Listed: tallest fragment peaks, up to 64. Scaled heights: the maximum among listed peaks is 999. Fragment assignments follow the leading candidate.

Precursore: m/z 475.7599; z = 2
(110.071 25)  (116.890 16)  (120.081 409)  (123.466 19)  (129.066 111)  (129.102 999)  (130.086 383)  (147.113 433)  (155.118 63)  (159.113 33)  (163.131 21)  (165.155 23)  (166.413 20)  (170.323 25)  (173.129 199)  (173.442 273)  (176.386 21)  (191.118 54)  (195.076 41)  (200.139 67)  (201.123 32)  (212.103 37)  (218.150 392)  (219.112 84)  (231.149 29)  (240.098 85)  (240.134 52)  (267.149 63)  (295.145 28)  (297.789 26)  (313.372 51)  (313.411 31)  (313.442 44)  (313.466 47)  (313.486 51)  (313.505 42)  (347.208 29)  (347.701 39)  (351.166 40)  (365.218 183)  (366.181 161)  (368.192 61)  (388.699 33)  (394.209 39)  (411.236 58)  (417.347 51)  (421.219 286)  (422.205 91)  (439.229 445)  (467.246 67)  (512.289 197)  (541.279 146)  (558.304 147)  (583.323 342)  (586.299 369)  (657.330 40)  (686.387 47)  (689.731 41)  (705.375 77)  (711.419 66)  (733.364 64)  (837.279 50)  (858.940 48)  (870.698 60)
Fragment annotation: y1+ = 147.113, y2+ = 218.150, y3+ = 365.218, y4+ = 512.289, y5+ = 583.323, y6+ = 711.419, b2+ = 240.098, b3+ = 368.192, b4+ = 439.229, b5+ = 586.299, b6+ = 733.364, y1-H2O+ = 129.102, y1-NH3+ = 130.086, y2-H2O+ = 200.139, y2-NH3+ = 201.123, y3-H2O+ = 347.208, y6-NH3++ = 347.701, b3-NH3+ = 351.166, b4-H2O+ = 421.219, b4-NH3+ = 422.205, a2+ = 212.103, a4+ = 411.236, a5+ = 558.304, a6+ = 705.375, precursor-NH3++ = 467.246, internal AF-CO = 191.118, internal AF = 219.112, internal FF-CO = 267.149, internal FF = 295.145, internal AFF = 366.181, Imm-F = 120.081
Best match: [Gln->pyro-Glu]-QQKAFFAK - 99%
Modified residues: cyclisation to pyroglutamate on the N-terminus
Calculated mass: 949.5022 Da
Precursor mass error: +3.3 ppm
From protein: T-complex protein 1 subunit eta (CCT7, Q99832)
Position in protein: 170-177
Taxon: Homo sapiens
Order not fixed by the main ion series: Q1-Q2

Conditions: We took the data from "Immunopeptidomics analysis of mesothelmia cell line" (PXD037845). Sample organism: Homo sapiens. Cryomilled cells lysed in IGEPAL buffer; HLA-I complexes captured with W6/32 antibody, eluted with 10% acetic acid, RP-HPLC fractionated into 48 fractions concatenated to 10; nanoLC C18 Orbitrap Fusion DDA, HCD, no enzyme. Take into account that no protease digestion was applied to these peptides. Source instrument: Orbitrap Fusion.